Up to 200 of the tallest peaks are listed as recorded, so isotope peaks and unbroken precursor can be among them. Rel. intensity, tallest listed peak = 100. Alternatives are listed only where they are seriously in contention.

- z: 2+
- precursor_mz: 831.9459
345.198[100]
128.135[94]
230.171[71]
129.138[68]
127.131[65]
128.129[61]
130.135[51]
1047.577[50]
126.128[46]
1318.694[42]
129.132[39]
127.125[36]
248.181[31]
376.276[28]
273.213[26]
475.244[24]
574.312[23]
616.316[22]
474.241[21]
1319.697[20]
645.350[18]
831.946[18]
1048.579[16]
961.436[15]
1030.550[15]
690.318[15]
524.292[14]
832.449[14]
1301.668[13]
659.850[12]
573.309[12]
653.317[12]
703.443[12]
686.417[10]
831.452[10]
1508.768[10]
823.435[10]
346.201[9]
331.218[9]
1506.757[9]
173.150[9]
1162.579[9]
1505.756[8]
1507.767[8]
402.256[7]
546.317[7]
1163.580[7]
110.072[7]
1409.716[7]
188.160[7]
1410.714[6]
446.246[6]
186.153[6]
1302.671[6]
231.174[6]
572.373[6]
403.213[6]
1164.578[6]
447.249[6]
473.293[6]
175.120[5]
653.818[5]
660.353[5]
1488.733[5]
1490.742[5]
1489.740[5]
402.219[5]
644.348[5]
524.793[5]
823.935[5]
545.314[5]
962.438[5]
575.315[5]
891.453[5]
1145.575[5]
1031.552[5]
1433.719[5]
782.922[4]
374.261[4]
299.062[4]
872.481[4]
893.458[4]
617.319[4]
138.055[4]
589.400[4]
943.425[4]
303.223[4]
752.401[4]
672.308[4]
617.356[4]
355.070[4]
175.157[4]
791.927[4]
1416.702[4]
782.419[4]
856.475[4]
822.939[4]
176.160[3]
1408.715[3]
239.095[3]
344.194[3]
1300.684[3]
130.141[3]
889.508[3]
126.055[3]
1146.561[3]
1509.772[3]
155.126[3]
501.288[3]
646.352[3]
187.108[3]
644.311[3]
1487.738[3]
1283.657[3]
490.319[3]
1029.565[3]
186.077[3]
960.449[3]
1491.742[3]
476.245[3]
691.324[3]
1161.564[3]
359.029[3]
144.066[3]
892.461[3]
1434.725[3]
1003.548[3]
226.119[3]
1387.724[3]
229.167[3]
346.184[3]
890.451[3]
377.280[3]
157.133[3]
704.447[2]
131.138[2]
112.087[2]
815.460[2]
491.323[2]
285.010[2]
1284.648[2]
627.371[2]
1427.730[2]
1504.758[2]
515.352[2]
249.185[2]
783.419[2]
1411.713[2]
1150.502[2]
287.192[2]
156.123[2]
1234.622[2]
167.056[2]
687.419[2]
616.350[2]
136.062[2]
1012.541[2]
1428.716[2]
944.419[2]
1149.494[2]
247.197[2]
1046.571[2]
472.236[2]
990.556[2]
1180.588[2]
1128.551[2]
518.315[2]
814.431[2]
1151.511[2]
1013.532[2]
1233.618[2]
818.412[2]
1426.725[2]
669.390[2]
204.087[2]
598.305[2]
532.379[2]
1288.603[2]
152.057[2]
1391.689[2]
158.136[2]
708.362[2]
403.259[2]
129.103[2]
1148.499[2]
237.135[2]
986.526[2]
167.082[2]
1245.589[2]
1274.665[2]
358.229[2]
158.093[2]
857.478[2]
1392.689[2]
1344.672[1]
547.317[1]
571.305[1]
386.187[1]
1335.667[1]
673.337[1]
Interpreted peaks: 376.276 [y1], 532.379 [y2], 589.400 [y3], 703.443 [y4], 889.508 [y6], 990.556 [y7], 1047.577 [y8], 524.292 [y8 2+], 1318.694 [y11], 659.850 [y11 2+], 345.198 [b1], 402.219 [b2], 501.288 [b3], 616.316 [b4], 673.337 [b5], 960.449 [b8], 644.311 [b11 2+], 515.352 [y2-NH3], 572.373 [y3-NH3], 686.417 [y4-NH3], 815.460 [y5-NH3], 872.481 [y6-NH3], 1029.565 [y8-H2O], 1030.550 [y8-NH3], 1145.575 [y9-NH3], 1300.684 [y11-H2O], 1301.668 [y11-NH3], 598.305 [b4-H2O], 943.425 [b8-NH3], 473.293 [a3], 645.350 [a5], 822.939 [p-H2O 2+], 823.435 [p-NH3 2+], 831.946 [p 2+], 112.087 [R-NH3 immonium], 230.171 [tag ion], 126.128 [reporter], 127.125 [reporter], 127.131 [reporter], 128.129 [reporter], 128.135 [reporter], 129.132 [reporter], 129.138 [reporter], 130.135 [reporter], 130.141 [reporter], 131.138 [reporter], 231.174 [tag ion isotope], 346.201 [b1 isotope], 377.280 [y1 isotope], 524.793 [y8 2+ isotope], 617.319 [b4 isotope], 646.352 [a5 isotope], 660.353 [y11 2+ isotope], 687.419 [y4-NH3 isotope], 704.447 [y4 isotope], 823.935 [p-NH3 2+ isotope], 832.449 [p 2+ isotope], 944.419 [b8-NH3 isotope], 1031.552 [y8-NH3 isotope], 1048.579 [y8 isotope], 1146.561 [y9-NH3 isotope], 1302.671 [y11-NH3 isotope], 1319.697 [y11 isotope]
Top candidate: (+229.16)-N(+0.98)GVN(+0.98)GTGENGRK(+229.16)
ID confidence: very high, 99%
Modifications: a TMT 6/10/11-plex tag on the N-terminus, deamidation on N1, deamidation on N4 and a TMT 6/10/11-plex tag on K12; Precursor error: +2.0 ppm; Explained intensity: 64%; Backbone bonds with an ion: 10 of 11; From protein: Integrin beta-1 (Itgb1, P09055); Species: Mus musculus; Residues the ladder does not order: G7-E8

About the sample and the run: Organism of origin: Mus musculus. The sample: strain: C57BL/6J; material: pancreatic islets.